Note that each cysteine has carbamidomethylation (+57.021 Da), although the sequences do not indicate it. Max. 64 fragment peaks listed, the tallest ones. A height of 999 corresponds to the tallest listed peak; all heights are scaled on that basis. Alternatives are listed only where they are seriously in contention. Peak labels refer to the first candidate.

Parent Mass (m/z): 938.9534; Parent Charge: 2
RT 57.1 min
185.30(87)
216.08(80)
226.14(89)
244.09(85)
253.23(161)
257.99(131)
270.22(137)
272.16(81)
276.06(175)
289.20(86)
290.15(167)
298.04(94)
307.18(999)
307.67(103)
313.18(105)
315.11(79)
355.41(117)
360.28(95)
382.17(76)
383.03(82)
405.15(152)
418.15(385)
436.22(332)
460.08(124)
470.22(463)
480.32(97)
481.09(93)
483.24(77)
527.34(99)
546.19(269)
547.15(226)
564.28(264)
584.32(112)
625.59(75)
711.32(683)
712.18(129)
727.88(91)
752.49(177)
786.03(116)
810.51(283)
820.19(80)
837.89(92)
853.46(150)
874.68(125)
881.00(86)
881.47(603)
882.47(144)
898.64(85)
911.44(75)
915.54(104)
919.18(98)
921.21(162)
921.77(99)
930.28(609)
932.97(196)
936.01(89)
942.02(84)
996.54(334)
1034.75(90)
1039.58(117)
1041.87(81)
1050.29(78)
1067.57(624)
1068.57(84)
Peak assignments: y2 = 307.18, y5 = 711.32, b9 = 1067.57, parent-H2O++ = 930.28, b8 = 881.47, b4 = 470.22, y7 = 996.54, y3 = 436.22, y6 = 810.51, y4 = 564.28, b7 = 752.49, y2-NH3 = 290.15, b2-NH3 = 253.23, a8 = 853.46, b2 = 270.22, y5 isotope = 712.18, a9 = 1039.58, a3 = 313.18, b5 = 527.34, y2-H2O = 289.20, b9 isotope = 1068.57
Proposed peptide: LRAEGPQEWVFQECK
Est. probability: 0.99
PTMs: only the fixed ones | Molecular formula: C83H125N23O25S | Calculated mass: 1875.8938 Da | Precursor error: -0.8 ppm | Share of listed intensity explained: 57% | Protein: Insulin-degrading enzyme (Ide, Q9JHR7) | Residues: 401-415 | Organism: Mus musculus | Order taken from the database: L1-R2, A3-E4, P6-Q7, C14-K15

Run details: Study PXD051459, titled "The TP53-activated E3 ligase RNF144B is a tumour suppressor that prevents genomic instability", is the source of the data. The sample analysed here came from Mus musculus. Recorded for this sample: material: oncogene-expressing (E1A, HRas G12V) mouse embryonic fibroblasts; genotype: Rnf144b knockdown (shRNA); medium: DMEM with 10% FBS. Protein cleavage by trypsin. Fragmentation: HCD; instrument: Orbitrap Eclipse. Expect fragment mass errors of up to 0.5 m/z.